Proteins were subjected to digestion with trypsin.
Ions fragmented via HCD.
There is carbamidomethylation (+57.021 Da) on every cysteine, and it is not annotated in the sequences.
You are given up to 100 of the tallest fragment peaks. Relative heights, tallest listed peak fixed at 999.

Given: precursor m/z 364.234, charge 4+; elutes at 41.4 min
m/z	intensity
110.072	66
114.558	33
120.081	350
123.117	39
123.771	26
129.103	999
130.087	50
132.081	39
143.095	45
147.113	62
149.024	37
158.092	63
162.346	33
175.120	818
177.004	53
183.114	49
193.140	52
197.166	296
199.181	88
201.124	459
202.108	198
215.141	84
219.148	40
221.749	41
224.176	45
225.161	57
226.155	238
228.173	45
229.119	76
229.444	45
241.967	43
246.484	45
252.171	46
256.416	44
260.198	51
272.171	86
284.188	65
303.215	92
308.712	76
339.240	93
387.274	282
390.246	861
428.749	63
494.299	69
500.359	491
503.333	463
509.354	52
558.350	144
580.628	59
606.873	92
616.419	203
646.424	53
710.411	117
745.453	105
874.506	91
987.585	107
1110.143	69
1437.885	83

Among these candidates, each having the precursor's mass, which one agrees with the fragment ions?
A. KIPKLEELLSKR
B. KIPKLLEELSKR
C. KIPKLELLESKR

Choice A, KIPKLEELLSKR. The counts of b and y ions that match are 14 for A, 11 for B and 10 for C.

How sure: very high, 99%
Fragment annotation: 390.246 (y3+); 175.120 (y1+); 503.333 (y4+); 201.124 (LS internal); 226.155 (PK internal); 616.419 (y5+); 558.350 (y9++); 710.411 (PKLEEL internal); 987.585 (y8+); 745.453 (y6+); 339.240 (b3+); 303.215 (y2+); 606.873 (y10++); 874.506 (y7+); 308.712 (y5++); 494.299 (y8++); 158.092 (y1-NH3+); 428.749 (y7-H2O++); 225.161 (b2-NH3+); 183.114 (LS-H2O internal); 252.171 (y4++); 224.176 (b2-H2O+)